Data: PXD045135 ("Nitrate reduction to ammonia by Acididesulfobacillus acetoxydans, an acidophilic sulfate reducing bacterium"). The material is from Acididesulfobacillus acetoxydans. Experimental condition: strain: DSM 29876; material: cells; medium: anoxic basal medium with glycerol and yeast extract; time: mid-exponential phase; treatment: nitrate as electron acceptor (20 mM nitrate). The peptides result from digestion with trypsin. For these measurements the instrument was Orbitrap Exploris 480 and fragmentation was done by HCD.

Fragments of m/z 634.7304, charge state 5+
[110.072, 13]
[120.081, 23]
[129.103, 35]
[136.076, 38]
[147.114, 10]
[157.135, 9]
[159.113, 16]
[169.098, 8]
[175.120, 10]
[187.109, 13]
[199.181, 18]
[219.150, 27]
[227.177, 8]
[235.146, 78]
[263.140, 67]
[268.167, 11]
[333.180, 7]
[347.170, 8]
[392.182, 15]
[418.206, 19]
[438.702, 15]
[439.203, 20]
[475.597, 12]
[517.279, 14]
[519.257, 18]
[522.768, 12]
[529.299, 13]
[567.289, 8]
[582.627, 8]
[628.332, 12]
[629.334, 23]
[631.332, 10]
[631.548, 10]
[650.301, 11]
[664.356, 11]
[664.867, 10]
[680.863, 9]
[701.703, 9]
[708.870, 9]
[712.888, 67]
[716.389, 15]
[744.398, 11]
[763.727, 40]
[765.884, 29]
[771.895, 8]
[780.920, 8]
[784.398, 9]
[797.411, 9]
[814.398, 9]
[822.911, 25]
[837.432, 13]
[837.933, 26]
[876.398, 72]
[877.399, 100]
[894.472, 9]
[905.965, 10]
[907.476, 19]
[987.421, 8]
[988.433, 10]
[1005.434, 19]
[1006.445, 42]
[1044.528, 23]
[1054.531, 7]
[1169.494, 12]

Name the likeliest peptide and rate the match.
{"SVVKDPFDRVNTGDNTPAVIHYNIVAGDR": "confident"}

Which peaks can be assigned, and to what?
Imm-H = 110.07 | Imm-F = 120.08 | Imm-Y = 136.08 | a2 = 159.11 | b2-H2O = 169.10 | y1 = 175.12 | b2 = 187.11 | b3-H2O = 268.17 | y3 = 347.17 | y4 = 418.21 | y13(3+) = 475.60 | y5 = 517.28 | b9(2+) = 522.77 | b5 = 529.30 | b16(3+) = 582.63 | b11(2+) = 629.33 | precursor-NH3(5+) = 631.33 | y12(2+) = 664.36 | y13(2+) = 712.89 | y7 = 744.40 | b14(2+) = 765.88 | b15-NH3(2+) = 814.40 | b15(2+) = 822.91 | y8 = 907.48 | b9 = 1044.53 | b20-H2O(2+) = 1054.53

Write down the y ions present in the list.
y1, y3, y4, y5, y7, y8, y12 and y13.